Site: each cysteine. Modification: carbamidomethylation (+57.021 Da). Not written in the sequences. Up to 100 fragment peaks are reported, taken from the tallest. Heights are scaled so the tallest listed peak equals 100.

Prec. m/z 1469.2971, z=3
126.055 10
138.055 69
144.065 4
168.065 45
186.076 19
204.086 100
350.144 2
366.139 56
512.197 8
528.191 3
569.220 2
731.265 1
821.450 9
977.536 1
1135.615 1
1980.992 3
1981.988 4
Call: no reliable match
Precursor neutral mass: 4404.869 Da

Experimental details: Taxonomy: Mus musculus. The sample: genotype: wild type; material: bladder; extract: integral membrane fraction (carbonate-extracted); time: adult. The peptides come from proteins digested with trypsin.